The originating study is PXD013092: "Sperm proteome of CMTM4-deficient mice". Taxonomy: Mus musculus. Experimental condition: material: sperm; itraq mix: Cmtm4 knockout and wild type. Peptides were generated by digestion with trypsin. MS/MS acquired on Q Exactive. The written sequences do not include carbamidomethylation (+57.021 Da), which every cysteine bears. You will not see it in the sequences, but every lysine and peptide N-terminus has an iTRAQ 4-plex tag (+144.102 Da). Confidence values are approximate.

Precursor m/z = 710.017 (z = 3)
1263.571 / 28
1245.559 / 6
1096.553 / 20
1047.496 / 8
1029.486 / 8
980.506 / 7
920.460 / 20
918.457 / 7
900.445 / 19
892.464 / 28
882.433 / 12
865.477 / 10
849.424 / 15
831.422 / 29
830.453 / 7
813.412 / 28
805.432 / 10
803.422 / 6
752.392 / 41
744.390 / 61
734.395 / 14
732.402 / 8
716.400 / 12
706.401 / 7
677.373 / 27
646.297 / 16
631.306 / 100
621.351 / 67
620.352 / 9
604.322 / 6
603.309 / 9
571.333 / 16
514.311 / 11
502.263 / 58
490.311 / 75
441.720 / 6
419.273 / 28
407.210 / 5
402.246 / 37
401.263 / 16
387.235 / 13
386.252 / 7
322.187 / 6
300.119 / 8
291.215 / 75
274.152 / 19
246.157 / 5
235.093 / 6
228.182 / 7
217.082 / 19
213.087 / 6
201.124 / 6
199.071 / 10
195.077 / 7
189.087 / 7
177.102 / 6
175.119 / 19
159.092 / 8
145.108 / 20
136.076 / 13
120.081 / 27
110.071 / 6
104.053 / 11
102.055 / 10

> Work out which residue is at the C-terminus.
Residue: lysine (K).

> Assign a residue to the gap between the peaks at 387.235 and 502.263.
Observed difference: 115.028. Matching residue: aspartate (D). Residue mass: 115.027.

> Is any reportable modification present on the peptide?
None.

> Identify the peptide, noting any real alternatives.
1. EIDELSSETDLMMAQK | secure

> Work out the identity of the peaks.
102.055 = imm E | 104.053 = imm M | 145.108 = cleaved tag | 189.087 = internal-SE-CO | 199.071 = internal-SE-H2O | 201.124 = internal-LS | 217.082 = internal-SE | 246.157 = a1 | 274.152 = b1 | 291.215 = y1 | 387.235 = b2 | 401.263 = y2-H2O | 402.246 = y2-NH3 | 419.273 = y2 | 490.311 = y3 | 502.263 = b3 | 603.309 = a4 | 604.322 = y4-NH3 | 621.351 = y4 | 631.306 = b4 | 716.400 = a5 | 744.390 = b5 | 752.392 = y5 | 803.422 = a6 | 813.412 = b6-H2O | 831.422 = b6 | 865.477 = y6 | 900.445 = b7-H2O | 918.457 = b7 | 980.506 = y7 | 1029.486 = b8-H2O | 1047.496 = b8 | 1245.559 = b10-H2O | 1263.571 = b10